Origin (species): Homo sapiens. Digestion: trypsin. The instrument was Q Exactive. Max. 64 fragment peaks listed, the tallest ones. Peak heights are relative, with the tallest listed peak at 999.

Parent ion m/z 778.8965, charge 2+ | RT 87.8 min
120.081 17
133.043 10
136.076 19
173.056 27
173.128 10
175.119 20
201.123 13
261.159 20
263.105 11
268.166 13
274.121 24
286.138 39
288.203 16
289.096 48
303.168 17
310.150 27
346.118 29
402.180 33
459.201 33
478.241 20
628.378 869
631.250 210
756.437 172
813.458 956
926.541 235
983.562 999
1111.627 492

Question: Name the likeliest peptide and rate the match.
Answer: (+43.01)-ELC(+57.02)QGLGQPGSVLR
Posterior probability: 90%

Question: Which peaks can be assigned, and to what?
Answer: imm. C(cam) = 133.043 | b1 = 173.056 | y1 = 175.119 | internal LC(+57.02) = 274.121 | b2 = 286.138 | y2 = 288.203 | internal C(+57.02)Q = 289.096 | internal C(+57.02)QG = 346.118 | internal LC(+57.02)Q = 402.180 | internal LC(+57.02)QG = 459.201 | y6 = 628.378 | b5 = 631.250 | y7 = 756.437 | y8 = 813.458 | y9 = 926.541 | y10 = 983.562 | y11 = 1111.627

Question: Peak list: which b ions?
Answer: b1, b2 and b5.

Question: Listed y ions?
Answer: y1, y2, y6, y7, y8, y9, y10 and y11.

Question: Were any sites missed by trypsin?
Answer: The peptide contains none.

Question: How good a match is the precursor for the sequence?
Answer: The theoretical value, m/z 778.8961, yields a relative error of +0.5 ppm.